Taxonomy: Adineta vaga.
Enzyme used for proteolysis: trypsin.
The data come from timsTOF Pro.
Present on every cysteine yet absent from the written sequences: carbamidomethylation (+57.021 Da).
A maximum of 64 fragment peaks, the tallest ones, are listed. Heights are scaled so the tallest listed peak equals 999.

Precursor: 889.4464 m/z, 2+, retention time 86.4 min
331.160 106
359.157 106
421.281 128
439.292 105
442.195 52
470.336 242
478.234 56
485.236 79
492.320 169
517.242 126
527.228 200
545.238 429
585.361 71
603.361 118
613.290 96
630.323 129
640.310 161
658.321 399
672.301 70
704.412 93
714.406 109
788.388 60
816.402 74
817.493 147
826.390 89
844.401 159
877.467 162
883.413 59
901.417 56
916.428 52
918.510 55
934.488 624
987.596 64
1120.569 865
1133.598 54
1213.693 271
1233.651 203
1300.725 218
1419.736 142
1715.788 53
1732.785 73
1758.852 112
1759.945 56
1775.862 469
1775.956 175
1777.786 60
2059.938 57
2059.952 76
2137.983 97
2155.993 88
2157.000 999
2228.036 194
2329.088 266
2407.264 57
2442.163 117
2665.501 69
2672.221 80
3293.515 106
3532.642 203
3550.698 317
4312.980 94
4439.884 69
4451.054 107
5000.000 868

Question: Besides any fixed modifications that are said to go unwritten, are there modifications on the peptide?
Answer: No reportable modification.

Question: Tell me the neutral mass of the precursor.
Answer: 1776.878 Da = 2 × (m/z − 1.00728).

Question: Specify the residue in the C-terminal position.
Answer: Residue: lysine (K).

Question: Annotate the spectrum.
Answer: {"a4": 331.160, "b4": 359.157, "y4": 470.336, "a5": 517.242, "b5-H2O": 527.228, "b5": 545.238, "y5": 585.361, "a6": 630.323, "b6-H2O": 640.310, "b6": 658.321, "y6": 714.406, "a7": 816.402, "b7-H2O": 826.390, "b7": 844.401, "y7": 877.467, "b8-H2O": 883.413, "b8": 901.417, "y8": 934.488, "y9": 1120.569, "y10": 1233.651, "y11": 1419.736}

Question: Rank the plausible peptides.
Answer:
* TAGEWIWGYEDPLLK [99%]

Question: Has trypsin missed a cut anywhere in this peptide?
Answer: Count: 0.